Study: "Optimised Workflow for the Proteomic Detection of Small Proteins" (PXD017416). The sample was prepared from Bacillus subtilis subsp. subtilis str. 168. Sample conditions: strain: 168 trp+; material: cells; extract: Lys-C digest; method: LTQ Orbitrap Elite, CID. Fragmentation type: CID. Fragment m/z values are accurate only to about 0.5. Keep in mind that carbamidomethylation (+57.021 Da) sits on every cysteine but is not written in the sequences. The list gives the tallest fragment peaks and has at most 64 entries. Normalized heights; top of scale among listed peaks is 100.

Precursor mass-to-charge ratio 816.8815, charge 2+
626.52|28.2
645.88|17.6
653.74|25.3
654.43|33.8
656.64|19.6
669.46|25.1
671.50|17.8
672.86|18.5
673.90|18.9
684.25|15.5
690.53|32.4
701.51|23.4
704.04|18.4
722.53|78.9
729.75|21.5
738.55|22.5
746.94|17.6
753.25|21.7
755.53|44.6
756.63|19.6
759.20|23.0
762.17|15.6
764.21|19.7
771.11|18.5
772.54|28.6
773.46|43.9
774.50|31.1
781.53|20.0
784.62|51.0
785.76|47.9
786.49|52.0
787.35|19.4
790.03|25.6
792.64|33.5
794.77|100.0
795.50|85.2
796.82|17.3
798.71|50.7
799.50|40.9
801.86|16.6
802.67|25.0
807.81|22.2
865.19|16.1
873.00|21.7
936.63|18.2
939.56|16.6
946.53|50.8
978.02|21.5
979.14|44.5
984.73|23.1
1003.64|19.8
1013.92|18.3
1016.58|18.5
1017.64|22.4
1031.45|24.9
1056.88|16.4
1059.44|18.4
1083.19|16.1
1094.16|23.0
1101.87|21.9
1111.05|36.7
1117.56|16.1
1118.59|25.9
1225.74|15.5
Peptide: (carb)-NIDETAEYFVNFK (75%)
Neutral mass: 1631.748 Da
Peaks accounted for: 654.43 is y5, 738.55 is y12++, 807.81 is parent-H2O++, 946.53 is y7, 1017.64 is y8, 1118.59 is y9, 1225.74 is b10